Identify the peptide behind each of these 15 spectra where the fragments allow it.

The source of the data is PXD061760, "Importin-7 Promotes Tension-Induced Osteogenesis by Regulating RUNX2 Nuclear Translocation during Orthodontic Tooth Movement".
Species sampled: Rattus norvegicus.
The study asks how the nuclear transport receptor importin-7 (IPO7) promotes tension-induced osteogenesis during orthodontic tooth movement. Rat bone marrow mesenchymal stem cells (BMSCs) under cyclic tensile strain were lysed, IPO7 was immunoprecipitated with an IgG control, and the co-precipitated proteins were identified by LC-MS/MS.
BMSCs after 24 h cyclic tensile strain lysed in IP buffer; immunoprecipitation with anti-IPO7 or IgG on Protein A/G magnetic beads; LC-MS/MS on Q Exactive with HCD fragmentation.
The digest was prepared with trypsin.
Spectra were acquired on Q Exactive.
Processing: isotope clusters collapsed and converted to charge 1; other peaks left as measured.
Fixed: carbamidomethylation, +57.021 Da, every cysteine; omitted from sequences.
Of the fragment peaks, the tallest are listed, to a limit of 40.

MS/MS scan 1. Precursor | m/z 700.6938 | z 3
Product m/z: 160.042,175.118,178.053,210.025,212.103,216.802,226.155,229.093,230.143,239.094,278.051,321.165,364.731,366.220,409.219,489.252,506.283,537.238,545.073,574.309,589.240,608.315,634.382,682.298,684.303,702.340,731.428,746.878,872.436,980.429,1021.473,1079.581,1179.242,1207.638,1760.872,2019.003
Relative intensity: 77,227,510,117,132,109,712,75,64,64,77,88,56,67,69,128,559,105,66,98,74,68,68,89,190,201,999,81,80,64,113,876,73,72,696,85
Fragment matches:
y6	731.428
y10	1079.581
int PK	226.155
y19	1760.872
y4	506.283
y1	175.118
b3	212.103
y4-NH3	489.252
b13	1021.473
int PGGHPK	574.309
y15^2+	746.878
y19-NH3^2+	872.436
y12	1207.638
b8	608.315
y5	634.382
y6^2+	366.220
Matches:
1) GGPKPGGGPGMGAPGGHPKPPHR, fairly high, 90%
Elemental formula: C91H142N32O24S
Monoisotopic mass: 2099.0595 Da
Error: +0.0 ppm
Precursor neutral mass: 2099.060 Da

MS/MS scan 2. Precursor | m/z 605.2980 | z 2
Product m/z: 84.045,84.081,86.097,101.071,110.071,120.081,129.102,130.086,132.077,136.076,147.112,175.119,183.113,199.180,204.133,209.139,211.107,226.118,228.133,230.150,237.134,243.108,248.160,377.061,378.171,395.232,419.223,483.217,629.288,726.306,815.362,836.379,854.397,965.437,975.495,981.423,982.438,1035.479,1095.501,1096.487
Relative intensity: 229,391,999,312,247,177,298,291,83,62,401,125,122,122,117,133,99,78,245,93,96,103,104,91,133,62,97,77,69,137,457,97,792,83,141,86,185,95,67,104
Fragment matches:
Imm-L/I	86.097
y7	854.397
b7	815.362
y1	147.112
Imm-K-NH3	84.081
Imm-Q	101.071
y1-H2O	129.102
y1-NH3	130.086
b2	228.133
Imm-Q-NH3	84.045
Imm-F	120.081
y2	248.160
int NQ	243.108
b2-NH3	211.107
y2-H2O	230.150
y8-NH3	965.437
int QP	226.118
y8-NH3^2+	483.217
y5	629.288
Matches:
1) LNQPQPDFTK with a sodium ion in place of a proton (+21.982 Da); the site is not settled, fairly high, 90%
Precursor neutral mass: 1208.581 Da

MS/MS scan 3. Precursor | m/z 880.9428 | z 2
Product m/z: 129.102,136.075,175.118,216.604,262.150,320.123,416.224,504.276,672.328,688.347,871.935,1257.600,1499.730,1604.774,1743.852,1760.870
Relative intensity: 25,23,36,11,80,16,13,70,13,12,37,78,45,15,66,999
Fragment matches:
prec	1760.870
y2	262.150
b10	1257.600
y4	504.276
b12	1499.730
prec-H2O^2+	871.935
y1	175.118
Matches:
1) KQELEEILHDLESR, carrying a sodium ion in place of a proton (+21.982 Da) at an undetermined site, low, 40%
Precursor neutral mass: 1759.871 Da

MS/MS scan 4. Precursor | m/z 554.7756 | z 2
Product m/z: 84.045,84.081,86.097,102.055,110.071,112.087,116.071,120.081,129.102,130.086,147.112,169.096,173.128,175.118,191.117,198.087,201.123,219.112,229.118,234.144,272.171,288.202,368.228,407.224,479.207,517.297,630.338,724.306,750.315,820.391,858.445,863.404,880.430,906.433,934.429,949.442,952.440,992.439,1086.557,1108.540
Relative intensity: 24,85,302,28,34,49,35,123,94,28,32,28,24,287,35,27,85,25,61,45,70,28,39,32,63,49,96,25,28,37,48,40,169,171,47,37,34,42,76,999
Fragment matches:
prec	1108.540
Imm-L/I	86.097
y1	175.118
a8	906.433
y7	880.430
y5	630.338
a2	201.123
b4	479.207
b2	229.118
Imm-R-NH3	112.087
b8	934.429
y8-NH3	992.439
y7-NH3	863.404
y3-NH3	368.228
y2	288.202
Imm-E	102.055
y6-NH3	750.315
Imm-E-H2O	84.045
Matches:
1) VELDNMPLR with a sodium ion in place of a proton (+21.982 Da); the site is not settled, fairly high, 90%
Precursor neutral mass: 1107.537 Da

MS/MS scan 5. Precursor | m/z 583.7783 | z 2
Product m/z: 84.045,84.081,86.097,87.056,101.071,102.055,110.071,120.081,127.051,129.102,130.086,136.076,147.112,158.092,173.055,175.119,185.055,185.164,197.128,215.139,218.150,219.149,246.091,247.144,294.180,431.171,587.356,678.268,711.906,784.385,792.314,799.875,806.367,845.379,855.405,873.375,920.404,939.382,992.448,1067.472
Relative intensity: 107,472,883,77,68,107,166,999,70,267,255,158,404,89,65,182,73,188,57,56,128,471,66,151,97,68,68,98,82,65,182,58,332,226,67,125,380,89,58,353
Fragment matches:
Imm-F	120.081
Imm-K-NH3	84.081
a2	219.149
y1	147.112
y7	920.404
y8	1067.472
y6	806.367
y1-H2O	129.102
y1-NH3	130.086
a7	845.379
Imm-Y	136.076
b2	247.144
b7	873.375
y2	294.180
Imm-N	87.056
Matches:
1) VFNPYTEFK + a sodium ion in place of a proton (+21.982 Da) (site open), fairly high, 90%
Precursor neutral mass: 1165.542 Da

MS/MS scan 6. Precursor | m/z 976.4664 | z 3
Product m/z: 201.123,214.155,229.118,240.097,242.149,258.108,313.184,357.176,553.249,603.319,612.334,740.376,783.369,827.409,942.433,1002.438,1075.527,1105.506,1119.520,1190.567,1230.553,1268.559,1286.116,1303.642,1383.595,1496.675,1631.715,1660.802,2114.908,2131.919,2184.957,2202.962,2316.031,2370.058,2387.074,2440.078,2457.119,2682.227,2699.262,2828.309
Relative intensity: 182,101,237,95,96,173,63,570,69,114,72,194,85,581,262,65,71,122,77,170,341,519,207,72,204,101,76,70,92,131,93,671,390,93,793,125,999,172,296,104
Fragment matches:
y20	2387.074
y18	2202.962
y7	827.409
b3	357.176
y10	1268.559
y19	2316.031
y23	2699.262
y8	942.433
b2	229.118
y22^2+	1286.116
y11	1383.595
y6	740.376
a2	201.123
int EQ	258.108
y23-NH3	2682.227
y17	2131.919
y21-H2O	2440.078
y9	1105.506
y5	603.319
y24	2828.309
y12	1496.675
int QI-CO	214.155
int QI	242.149
int EQ-H2O	240.097
y18-H2O	2184.957
y20-NH3	2370.058
y17-NH3	2114.908
b6	612.334
y9^2+	553.249
y16^2+	1002.438
int QIA	313.184
Matches:
1) VEQIAAIAQELNELDYYDSHNVNTR + a sodium ion in place of a proton (+21.982 Da) (site open), fairly high, 90%
Precursor neutral mass: 2926.377 Da

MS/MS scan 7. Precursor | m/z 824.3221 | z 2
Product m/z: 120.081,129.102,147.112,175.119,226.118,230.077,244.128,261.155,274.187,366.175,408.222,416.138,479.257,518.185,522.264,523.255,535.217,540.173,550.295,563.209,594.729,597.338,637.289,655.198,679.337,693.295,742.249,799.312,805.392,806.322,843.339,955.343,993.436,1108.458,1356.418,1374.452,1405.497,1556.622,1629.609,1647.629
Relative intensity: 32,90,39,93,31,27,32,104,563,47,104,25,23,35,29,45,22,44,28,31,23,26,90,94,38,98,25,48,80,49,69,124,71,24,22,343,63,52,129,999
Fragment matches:
prec	1647.629
y2	274.187
b12	1374.452
b8	955.343
y6	693.295
b5	655.198
y1	175.119
y9	993.436
y12	1405.497
b4	540.173
int GDG	230.077
y10	1108.458
Matches:
1) IECDDKGDGSCDVR plus a sodium ion in place of a proton (+21.982 Da), site not determined, low, 40%
Precursor neutral mass: 1646.630 Da

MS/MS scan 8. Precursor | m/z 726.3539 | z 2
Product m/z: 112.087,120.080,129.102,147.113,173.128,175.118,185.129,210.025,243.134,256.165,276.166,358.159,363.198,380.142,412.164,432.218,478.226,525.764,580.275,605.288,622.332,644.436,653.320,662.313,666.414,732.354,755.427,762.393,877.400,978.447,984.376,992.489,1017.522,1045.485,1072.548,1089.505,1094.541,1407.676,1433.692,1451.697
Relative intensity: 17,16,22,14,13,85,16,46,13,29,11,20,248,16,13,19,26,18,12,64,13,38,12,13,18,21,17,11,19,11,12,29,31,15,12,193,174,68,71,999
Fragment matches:
prec	1451.697
y3	363.198
b10	1089.505
y1	175.118
y11^2+	605.288
y4	478.226
Imm-R-NH3	112.087
b3	380.142
y6	662.313
b2	243.134
y2	276.166
Matches:
1) IEDVTPIPSDSTR with a sodium ion in place of a proton (+21.982 Da); the site is not settled, fairly high, 90%
Precursor neutral mass: 1450.693 Da

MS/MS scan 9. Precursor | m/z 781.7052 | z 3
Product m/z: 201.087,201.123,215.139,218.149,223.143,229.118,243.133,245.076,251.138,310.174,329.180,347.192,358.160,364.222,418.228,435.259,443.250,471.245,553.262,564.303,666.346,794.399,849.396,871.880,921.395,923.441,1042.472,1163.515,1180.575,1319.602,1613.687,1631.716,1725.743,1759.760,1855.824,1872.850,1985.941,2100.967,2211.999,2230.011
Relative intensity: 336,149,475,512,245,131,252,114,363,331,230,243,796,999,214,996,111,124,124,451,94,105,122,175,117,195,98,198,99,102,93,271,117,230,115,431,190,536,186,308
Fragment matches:
b3	358.160
y17	2100.967
a2	215.139
y15	1872.850
y2	310.174
y18	2230.011
y13	1631.716
b2	243.133
y14	1759.760
b10	1163.515
y7	923.441
y16	1985.941
y18-H2O	2211.999
y14-NH3^2+	871.880
int DL-CO	201.123
int DL	229.118
b4	471.245
y4	553.262
y15-NH3	1855.824
int ED	245.076
a4	443.250
y6	794.399
y9	1180.575
y17-NH3^2+	1042.472
y5	666.346
y13-H2O	1613.687
Matches:
1) LEDLLQDAQDEKEQLNEYK + a sodium ion in place of a proton (+21.982 Da) (site open), fairly high, 90%
Precursor neutral mass: 2342.094 Da

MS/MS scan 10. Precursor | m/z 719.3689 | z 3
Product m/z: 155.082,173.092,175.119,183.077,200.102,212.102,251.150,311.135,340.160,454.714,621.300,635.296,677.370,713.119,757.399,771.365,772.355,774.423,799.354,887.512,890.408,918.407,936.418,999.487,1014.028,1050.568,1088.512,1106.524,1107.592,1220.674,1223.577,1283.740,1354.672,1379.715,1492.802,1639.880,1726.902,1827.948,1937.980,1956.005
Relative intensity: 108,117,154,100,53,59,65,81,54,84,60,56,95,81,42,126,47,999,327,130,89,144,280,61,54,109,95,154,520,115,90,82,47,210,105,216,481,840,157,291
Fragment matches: none
Matches: unassigned
Precursor neutral mass: 2155.085 Da

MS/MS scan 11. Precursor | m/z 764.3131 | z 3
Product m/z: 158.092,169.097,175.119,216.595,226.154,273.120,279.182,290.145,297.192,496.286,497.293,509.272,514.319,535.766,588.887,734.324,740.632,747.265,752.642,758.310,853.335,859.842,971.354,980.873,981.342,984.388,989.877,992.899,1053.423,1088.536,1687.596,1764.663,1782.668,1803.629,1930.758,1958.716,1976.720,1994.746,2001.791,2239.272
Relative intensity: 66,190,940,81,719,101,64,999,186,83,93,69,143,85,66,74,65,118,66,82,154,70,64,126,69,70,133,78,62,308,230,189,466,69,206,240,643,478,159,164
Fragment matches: none
Matches: unknown
Precursor neutral mass: 2289.917 Da

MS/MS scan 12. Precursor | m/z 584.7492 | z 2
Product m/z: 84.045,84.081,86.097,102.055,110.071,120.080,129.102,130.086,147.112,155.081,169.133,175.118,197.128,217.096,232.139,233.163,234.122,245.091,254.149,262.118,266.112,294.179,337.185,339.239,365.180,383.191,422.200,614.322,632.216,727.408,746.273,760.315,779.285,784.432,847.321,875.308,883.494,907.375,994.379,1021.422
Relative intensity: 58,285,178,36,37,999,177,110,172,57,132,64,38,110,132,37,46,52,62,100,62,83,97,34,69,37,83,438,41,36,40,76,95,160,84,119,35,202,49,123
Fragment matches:
Imm-F	120.080
Imm-K-NH3	84.081
y7	907.375
y1-H2O	129.102
y1	147.112
y8	1021.422
b7	875.308
y1-NH3	130.086
b2	262.118
a7	847.321
y2	294.179
y6	760.315
Imm-E-H2O	84.045
b2-NH3	245.091
a2	234.122
b6	746.273
Imm-E	102.055
Matches:
1) FNFGEEEFK and a sodium ion in place of a proton (+21.982 Da), position not fixed by the fragments, fairly high, 90%
Precursor neutral mass: 1167.484 Da

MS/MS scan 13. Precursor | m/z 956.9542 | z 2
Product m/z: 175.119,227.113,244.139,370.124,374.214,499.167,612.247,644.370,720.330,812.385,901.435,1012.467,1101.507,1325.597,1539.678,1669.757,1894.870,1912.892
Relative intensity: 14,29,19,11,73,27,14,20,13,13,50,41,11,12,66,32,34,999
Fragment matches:
prec	1912.892
y4	374.214
b14	1539.678
y9	901.435
b9	1012.467
y16	1669.757
b2-NH3	227.113
b2	244.139
y1	175.119
b7	812.385
b12	1325.597
y11	1101.507
Matches:
1) SRPVNEEAEPSEVDAAGR, fairly high, 90%
Elemental formula: C77H125N25O32
Monoisotopic mass: 1911.8922 Da
Error: +0.8 ppm
Precursor neutral mass: 1911.894 Da

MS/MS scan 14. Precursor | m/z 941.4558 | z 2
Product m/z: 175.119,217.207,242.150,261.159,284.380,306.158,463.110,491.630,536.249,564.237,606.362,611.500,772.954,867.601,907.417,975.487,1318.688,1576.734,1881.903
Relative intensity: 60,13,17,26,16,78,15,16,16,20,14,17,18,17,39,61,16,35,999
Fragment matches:
prec	1881.903
y2	306.158
b9	975.487
y1	175.119
y7	907.417
b14	1576.734
b2	261.159
Matches:
1) LFVGNLPPDITEEEMR with a sodium ion in place of a proton (+21.982 Da) (unlocalised), low, 40%
Precursor neutral mass: 1880.897 Da

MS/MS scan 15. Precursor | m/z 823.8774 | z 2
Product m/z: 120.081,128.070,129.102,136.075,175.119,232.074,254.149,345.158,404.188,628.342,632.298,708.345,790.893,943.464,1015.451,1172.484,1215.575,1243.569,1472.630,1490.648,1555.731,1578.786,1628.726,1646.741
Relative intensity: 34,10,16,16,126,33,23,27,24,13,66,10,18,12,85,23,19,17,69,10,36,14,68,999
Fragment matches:
prec	1646.741
y1	175.119
b9	1015.451
b13	1472.630
y5	632.298
b2	232.074
b3	345.158
y3	404.188
y10-NH3	1172.484
b11	1243.569
Imm-Y	136.075
y12^2+	708.345
Matches:
1) ACLISLGYDVENDR, carrying a sodium ion in place of a proton (+21.982 Da) at an undetermined site, low, 40%
Precursor neutral mass: 1645.740 Da